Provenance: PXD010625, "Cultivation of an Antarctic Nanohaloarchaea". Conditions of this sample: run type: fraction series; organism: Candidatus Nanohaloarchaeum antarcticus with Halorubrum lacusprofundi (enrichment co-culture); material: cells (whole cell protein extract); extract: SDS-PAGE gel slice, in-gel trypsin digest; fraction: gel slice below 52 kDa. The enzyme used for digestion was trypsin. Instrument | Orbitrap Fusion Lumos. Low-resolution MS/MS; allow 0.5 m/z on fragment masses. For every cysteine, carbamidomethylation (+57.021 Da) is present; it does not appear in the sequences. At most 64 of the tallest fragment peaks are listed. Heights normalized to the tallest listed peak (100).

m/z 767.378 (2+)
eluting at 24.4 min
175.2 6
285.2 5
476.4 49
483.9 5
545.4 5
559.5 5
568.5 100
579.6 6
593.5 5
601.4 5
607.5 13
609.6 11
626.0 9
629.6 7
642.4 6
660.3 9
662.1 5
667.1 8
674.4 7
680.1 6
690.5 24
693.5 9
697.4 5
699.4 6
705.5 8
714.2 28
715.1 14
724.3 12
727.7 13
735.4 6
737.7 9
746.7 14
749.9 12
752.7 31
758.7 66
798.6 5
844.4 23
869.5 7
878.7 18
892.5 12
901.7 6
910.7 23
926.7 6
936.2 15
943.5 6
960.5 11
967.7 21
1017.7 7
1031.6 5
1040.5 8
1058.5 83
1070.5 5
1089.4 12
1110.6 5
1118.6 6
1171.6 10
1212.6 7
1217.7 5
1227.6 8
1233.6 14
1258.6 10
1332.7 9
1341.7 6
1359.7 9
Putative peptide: SPVDSRSDVDLSTR
Match confidence: 0.99
Modifications: none
Chemical formula: C61H104N20O26
Monoisotopic mass: 1532.7431 Da
Intensity explained: 52%
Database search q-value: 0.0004
Precursor neutral mass: 1532.741 Da
Ion assignments: 175.2 = y1, 476.4 = y4, 568.5 = y10^2, 626.0 = y11^2, 642.4 = b6, 690.5 = y6, 758.7 = precursor-18^2, 844.4 = b8, 892.5 = y8, 943.5 = b9, 1031.6 = y9-17, 1040.5 = b10-18, 1058.5 = b10, 1118.6 = y10-17, 1171.6 = b11, 1233.6 = y11-17, 1258.6 = b12, 1332.7 = y12-17, 1341.7 = b13-18, 1359.7 = b13